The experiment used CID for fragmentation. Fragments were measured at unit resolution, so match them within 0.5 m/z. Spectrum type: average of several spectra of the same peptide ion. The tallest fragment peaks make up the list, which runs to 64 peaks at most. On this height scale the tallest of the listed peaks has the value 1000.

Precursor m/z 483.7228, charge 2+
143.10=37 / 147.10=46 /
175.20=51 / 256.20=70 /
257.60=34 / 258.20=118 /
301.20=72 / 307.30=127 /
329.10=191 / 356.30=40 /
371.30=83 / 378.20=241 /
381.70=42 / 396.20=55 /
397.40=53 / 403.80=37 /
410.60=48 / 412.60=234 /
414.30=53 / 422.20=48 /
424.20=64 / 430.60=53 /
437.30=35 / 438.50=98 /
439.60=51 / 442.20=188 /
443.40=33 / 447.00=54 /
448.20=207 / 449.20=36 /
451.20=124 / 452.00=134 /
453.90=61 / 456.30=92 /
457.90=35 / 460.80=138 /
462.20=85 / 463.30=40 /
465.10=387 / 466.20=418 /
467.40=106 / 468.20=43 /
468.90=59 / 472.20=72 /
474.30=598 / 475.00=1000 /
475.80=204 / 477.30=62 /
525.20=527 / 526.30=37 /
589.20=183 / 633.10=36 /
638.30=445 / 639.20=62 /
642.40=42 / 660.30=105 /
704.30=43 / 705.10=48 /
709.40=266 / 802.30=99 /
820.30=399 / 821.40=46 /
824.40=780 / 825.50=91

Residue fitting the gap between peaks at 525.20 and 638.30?
The distance between the peaks is 113.10, which fits the residue mass of leucine or isoleucine (L/I), 113.08.

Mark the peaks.
147.10 y1 +K, 307.30 y2 +C[+57.0215], 378.20 y3 +A, 525.20 y4 +M[+15.9949], 638.30 y5 +L, 709.40 y6 +A, 824.40 y7 +D, 412.60 y7++, 448.20 y8++ +A, 143.10 b2 +AA, 258.20 b3 +D, 329.10 b4 +A, 442.20 b5 +L, 589.20 b6 +M[+15.9949], 660.30 b7 +A, 820.30 b8 +C[+57.0215], 424.20 b5-H2O, 802.30 b8-H2O, 475.00 parent-H2O++, 443.40 b5 M+1, 526.30 y4 M+1, 639.20 y5 M+1, 821.40 b8 M+1, 825.50 y7 M+1

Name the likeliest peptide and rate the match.
AADALM[+15.9949]AC[+57.0215]K
Certainty: 0.99

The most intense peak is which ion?
m/z: 475.00 | Ion: parent-H2O++ | Description: the whole peptide after loss of water

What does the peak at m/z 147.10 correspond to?
m/z 147.10, ion y1, the last residue (K), charge 1+.